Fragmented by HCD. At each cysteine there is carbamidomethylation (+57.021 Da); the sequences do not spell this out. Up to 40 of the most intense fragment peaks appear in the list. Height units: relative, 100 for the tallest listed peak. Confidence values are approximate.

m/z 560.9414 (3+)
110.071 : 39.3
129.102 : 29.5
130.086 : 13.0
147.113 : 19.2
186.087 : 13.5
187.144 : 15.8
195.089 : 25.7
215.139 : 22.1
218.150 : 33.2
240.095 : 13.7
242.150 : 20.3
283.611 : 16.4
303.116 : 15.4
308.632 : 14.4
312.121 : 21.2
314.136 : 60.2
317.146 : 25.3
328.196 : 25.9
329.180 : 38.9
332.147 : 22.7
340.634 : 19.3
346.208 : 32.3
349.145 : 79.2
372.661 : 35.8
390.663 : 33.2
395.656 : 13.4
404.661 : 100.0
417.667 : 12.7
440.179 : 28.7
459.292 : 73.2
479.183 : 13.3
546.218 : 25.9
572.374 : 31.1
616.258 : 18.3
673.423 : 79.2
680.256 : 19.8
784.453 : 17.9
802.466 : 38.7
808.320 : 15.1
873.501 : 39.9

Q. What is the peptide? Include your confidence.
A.
* HGHM[Oxidation]SGGQAETLLQAK (99%)

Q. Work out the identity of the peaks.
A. 110.071 imm H, 129.102 y1-H2O, 130.086 y1-NH3, 147.113 y1, 186.087 internal-GQ, 187.144 internal-TL-CO, 195.089 b2, 215.139 internal-TL, 218.150 y2, 240.095 b4^2+, 242.150 internal-LQ, 283.611 b5^2+, 303.116 b6-H2O^2+, 312.121 b6^2+, 314.136 b3-H2O, 328.196 y3-H2O, 329.180 y3-NH3, 332.147 b3, 340.634 b7^2+, 346.208 y3, 395.656 b8-H2O^2+, 404.661 b8^2+, 440.179 b9^2+, 459.292 y4, 479.183 b4, 546.218 b11-H2O^2+, 572.374 y5, 616.258 b7-CH4SO, 673.423 y6, 680.256 b7, 784.453 y7-H2O, 802.466 y7, 808.320 b8, 873.501 y8

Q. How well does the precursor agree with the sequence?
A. By calculation the m/z is 560.9423, which means an error of -1.5 ppm.